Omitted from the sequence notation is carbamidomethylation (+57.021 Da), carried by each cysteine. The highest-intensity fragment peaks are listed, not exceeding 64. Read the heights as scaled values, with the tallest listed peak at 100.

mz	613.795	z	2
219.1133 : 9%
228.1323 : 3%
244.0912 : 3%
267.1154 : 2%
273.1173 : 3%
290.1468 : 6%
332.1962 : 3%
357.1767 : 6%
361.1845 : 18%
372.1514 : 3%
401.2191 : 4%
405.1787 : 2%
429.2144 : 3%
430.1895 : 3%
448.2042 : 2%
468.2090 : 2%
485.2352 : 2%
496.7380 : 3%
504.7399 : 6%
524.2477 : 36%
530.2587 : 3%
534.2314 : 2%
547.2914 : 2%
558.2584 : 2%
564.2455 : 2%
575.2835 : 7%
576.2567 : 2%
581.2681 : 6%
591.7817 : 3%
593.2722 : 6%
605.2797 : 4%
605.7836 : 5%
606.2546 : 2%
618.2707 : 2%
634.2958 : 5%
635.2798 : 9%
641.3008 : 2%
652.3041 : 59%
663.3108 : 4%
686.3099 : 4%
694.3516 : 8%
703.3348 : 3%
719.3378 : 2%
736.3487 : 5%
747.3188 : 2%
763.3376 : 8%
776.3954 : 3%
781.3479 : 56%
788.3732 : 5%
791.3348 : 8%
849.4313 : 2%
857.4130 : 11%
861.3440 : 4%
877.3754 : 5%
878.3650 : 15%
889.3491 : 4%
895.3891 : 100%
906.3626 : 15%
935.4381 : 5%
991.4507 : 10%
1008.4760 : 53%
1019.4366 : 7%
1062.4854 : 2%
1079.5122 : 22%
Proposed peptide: FALNEQYADR (almost certain)
Modifications: none; Elemental formula: C54H79N15O18; Explained intensity: 78%; Bonds covered: 8 of 9; Neutral mass: 1225.575 Da; Order not shown by the fragments: D9-R10
Peak assignments: 219.1133 [b2]; 228.1323 [int. LN]; 244.0912 [int. NE]; 273.1173 [y2-NH3]; 290.1468 [y2]; 332.1962 [b3]; 357.1767 [int. LNE]; 361.1845 [y3]; 372.1514 [int. NEQ]; 429.2144 [b4-NH3]; 448.2042 [y7++]; 485.2352 [int. LNEQ]; 504.7399 [y8++]; 524.2477 [y4]; 547.2914 [a5]; 558.2584 [b5-NH3]; 575.2835 [b5]; 605.2797 [precursor-NH3++]; 605.7836 [precursor-NH3++ M+1]; 634.2958 [y5-H2O]; 635.2798 [y5-NH3]; 652.3041 [y5]; 686.3099 [b6-NH3]; 703.3348 [b6]; 763.3376 [y6-H2O]; 781.3479 [y6]; 877.3754 [y7-H2O]; 878.3650 [y7-NH3]; 895.3891 [y7]; 991.4507 [y8-NH3]; 1008.4760 [y8]; 1062.4854 [y9-NH3]; 1079.5122 [y9]

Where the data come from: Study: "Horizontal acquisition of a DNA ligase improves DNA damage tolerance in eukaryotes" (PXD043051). The biological material was derived from Adineta vaga. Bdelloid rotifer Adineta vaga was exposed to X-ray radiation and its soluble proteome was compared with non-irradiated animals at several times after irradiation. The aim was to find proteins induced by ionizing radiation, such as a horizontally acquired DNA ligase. Protease: trypsin. Note that the instrument was timsTOF Pro.